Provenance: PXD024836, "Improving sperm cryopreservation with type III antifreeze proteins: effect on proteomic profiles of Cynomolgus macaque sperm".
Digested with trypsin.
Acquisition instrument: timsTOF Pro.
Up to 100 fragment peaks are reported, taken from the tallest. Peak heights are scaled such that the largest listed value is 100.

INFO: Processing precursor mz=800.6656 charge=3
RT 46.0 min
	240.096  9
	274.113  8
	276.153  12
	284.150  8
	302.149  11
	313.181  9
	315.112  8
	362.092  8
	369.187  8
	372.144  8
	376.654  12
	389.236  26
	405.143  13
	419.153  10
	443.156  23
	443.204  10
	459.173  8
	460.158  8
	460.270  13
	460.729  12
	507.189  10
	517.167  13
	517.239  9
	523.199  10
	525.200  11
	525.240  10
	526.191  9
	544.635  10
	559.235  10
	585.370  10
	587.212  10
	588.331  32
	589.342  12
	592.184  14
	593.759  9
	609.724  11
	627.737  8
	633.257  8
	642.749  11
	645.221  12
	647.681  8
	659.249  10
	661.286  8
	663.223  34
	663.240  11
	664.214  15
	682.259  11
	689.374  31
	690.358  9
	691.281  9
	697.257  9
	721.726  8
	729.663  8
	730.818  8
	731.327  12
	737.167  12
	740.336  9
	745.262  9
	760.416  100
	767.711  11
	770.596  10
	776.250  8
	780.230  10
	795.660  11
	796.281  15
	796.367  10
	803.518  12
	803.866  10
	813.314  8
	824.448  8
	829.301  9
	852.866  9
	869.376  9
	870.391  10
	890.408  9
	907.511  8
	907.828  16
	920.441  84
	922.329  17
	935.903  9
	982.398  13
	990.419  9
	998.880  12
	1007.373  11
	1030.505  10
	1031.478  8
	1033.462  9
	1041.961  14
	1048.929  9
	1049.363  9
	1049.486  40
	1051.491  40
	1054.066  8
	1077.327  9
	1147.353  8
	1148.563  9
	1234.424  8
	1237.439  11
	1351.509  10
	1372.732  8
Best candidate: ADMSEEMQQDSVEC(cam)ATQALEK
Reliability: 99%
Mods: carbamidomethylation on C14 | Formula: C94H154N26O41S3 | Calculated monoisotopic mass: 2398.9927 Da | Precursor error: -7.4 ppm | Intensity explained: 40% | Residues whose order the peaks leave open: A1-M3, Q9-S11, E20-K21
Ion assignments:
| m/z | ion |
|---|---|
| 276.153 | y2 |
| 389.236 | y3 |
| 405.143 | b4 |
| 460.270 | y4 |
| 460.729 | y8^2+ |
| 525.240 | y9^2+ |
| 588.331 | y5 |
| 645.221 | b6-18 |
| 663.223 | b6 |
| 689.374 | y6 |
| 730.818 | y13-18^2+ |
| 731.327 | y13-17^2+ |
| 760.416 | y7 |
| 776.250 | b7-18 |
| 803.866 | y14^2+ |
| 869.376 | y15^2+ |
| 920.441 | y8 |
| 922.329 | b8 |
| 1031.478 | y9-18 |
| 1041.961 | y18^2+ |
| 1049.486 | y9 |
| 1148.563 | y10 |
| 1234.424 | b11-18 |
| 1351.509 | b12 |